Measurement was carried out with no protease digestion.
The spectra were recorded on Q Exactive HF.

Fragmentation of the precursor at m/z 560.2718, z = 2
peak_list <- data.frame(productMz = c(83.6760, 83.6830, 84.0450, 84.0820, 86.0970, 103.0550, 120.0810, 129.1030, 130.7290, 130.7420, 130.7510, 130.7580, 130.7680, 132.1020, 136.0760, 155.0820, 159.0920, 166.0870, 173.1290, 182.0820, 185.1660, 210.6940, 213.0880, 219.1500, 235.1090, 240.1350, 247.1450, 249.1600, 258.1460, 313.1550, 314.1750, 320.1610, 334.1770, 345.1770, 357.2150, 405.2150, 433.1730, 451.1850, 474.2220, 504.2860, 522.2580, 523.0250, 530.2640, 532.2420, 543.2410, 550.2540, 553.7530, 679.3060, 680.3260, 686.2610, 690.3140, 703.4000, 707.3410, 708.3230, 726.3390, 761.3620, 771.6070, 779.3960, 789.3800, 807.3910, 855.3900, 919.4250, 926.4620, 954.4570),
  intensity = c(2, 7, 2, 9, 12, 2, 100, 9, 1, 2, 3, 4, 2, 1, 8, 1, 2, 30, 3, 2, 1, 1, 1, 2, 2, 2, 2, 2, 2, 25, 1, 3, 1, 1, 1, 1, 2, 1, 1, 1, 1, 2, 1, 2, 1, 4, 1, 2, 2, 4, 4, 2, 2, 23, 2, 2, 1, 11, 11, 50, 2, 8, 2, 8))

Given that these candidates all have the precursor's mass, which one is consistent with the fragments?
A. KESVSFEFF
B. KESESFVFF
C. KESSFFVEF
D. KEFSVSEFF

B fits best. In terms of matched b and y ions, the counts are 6 for A, 8 for B, 5 for C and 6 for D.

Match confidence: secure, 99%
Peak assignments: 84.0450 immonium E-H2O, 84.0820 immonium K-NH3, 120.0810 immonium F, 166.0870 y1, 219.1500 int. FV-CO, 235.1090 int. SF, 240.1350 b2-H2O, 247.1450 int. FV, 258.1460 b2, 313.1550 y2, 334.1770 int. SFV, 345.1770 b3, 451.1850 int. SESF, 474.2220 b4, 543.2410 b5-H2O, 680.3260 a6, 690.3140 b6-H2O, 708.3230 b6, 779.3960 a7, 789.3800 b7-H2O, 807.3910 b7, 926.4620 a8, 954.4570 b8